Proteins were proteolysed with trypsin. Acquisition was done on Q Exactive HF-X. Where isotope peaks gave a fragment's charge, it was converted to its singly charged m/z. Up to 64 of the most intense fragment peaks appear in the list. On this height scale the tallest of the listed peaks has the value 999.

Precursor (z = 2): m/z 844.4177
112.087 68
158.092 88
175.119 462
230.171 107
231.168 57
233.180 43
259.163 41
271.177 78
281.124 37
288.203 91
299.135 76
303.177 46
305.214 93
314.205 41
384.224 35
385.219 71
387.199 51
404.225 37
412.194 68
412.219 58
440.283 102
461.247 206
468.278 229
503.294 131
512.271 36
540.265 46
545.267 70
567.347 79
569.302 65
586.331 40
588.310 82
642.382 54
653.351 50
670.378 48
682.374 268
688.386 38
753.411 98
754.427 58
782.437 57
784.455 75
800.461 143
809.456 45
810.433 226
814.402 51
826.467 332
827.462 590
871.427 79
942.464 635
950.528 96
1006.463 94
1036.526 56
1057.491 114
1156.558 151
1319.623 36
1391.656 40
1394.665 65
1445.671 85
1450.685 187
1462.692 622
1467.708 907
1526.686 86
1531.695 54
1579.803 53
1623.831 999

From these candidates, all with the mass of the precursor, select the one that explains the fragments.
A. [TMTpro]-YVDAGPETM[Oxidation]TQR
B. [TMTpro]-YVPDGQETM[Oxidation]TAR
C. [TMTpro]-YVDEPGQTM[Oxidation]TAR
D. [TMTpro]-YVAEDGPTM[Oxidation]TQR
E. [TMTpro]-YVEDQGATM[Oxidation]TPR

Candidate A.

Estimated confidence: very strong, 99%
Annotated peaks: 942.464 (y9-CH4SO) | 175.119 (y1) | 682.374 (b3) | 468.278 (b1) | 810.433 (b5) | 1156.558 (y11-CH4SO) | 1057.491 (y10-CH4SO) | 440.283 (a1) | 753.411 (b4) | 1006.463 (y9) | 305.214 (whole tag) | 158.092 (y1-NH3) | 588.310 (y5-CH4SO) | 567.347 (b2) | 871.427 (y8-CH4SO) | 112.087 (imm. R-NH3) | 782.437 (a5) | 1036.526 (b7) | 387.199 (y3-NH3) | 814.402 (y7-CH4SO) | 303.177 (y2) | 404.225 (y3)